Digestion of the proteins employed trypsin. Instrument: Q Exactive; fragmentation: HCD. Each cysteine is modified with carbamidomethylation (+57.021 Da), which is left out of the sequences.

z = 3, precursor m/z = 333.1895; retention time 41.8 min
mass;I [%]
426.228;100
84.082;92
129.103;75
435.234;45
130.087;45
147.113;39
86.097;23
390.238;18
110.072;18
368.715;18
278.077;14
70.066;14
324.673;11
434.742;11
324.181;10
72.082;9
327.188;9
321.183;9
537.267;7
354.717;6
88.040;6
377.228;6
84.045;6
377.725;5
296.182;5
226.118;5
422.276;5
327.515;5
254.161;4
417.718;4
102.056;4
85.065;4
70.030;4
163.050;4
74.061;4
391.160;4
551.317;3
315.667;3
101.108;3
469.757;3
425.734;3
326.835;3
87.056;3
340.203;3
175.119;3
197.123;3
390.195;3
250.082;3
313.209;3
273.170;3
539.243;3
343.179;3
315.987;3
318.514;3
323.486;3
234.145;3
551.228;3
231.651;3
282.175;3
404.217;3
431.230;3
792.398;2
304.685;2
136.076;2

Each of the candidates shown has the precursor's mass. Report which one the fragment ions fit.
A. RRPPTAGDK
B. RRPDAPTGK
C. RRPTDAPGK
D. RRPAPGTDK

The peptide is RRPPTAGDK (A).

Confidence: very strong, 99%
Peak annotations: 70.07 [imm(P)], 74.06 [y1^2], 84.08 [imm(K-NH3)], 88.04 [imm(D)], 101.11 [imm(K)], 129.10 [y1-H2O], 130.09 [y1-NH3], 147.11 [y1], 197.12 [b3-NH3^2], 254.16 [b4^2], 296.18 [b2-NH3], 304.69 [b5^2], 313.21 [b2], 327.19 [precursor-H2O^3], 327.52 [precursor-NH3^3], 340.20 [b6^2], 343.18 [y7^2], 368.72 [b7^2], 390.20 [y4], 417.72 [b8-NH3^2], 426.23 [b8^2], 539.24 [internal PPTAGD]